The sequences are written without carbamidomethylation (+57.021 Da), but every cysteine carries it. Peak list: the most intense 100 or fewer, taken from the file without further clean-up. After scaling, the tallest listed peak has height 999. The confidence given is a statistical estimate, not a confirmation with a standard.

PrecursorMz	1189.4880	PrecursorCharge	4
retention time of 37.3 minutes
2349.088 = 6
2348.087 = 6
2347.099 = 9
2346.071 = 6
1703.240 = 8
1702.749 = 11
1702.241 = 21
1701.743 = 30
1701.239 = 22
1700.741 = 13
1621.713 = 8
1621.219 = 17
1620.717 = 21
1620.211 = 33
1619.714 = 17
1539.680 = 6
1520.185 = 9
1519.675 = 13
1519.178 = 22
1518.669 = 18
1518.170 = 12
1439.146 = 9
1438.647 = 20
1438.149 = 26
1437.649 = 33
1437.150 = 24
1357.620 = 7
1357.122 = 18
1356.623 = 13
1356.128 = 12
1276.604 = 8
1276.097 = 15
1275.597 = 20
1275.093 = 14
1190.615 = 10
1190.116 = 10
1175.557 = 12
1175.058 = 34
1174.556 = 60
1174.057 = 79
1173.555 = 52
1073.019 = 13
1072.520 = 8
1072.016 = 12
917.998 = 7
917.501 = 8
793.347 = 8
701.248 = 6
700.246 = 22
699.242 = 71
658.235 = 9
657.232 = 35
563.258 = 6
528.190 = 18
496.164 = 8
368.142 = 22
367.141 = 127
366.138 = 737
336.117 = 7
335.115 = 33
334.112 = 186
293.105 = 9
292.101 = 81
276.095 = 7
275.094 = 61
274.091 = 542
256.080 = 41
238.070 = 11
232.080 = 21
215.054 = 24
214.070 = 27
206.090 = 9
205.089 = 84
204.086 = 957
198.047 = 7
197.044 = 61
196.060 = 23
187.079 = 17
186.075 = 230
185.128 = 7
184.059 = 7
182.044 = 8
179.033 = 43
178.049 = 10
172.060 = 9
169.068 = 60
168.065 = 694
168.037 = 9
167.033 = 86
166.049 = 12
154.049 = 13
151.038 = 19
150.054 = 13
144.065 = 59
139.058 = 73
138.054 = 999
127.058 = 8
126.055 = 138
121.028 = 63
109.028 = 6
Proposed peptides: unidentified
Neutral mass: 4753.923 Da

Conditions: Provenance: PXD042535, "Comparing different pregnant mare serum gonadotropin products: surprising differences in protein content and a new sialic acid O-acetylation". The sample originates from Equus caballus. Conditions of this sample: material: pregnant mare serum gonadotropin product; product: company A. The digestion used trypsin. Spectrometer: Q Exactive.